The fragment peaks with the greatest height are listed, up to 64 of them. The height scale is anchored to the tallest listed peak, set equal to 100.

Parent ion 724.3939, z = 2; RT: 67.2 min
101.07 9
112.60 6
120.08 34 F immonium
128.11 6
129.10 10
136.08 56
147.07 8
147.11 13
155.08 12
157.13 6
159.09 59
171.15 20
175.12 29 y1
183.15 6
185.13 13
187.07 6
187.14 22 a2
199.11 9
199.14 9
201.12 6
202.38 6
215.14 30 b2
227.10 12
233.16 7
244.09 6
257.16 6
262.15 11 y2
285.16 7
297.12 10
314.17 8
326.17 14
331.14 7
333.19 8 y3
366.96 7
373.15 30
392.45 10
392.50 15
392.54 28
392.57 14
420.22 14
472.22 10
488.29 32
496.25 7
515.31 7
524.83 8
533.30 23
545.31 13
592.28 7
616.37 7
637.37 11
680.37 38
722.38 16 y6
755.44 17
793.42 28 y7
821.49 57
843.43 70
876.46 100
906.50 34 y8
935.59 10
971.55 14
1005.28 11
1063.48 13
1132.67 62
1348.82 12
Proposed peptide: TLTPELAFELASR (0.99)
Modified residues: none | Elemental formula: C65H106N16O21 | Calculated mass: 1446.7718 Da | Taxon: Schistosoma mansoni | Neutral mass: 1446.773 Da

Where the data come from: The sample originates from Schistosoma mansoni. Proteolytic enzyme: trypsin. Spectra were acquired on Q Exactive HF.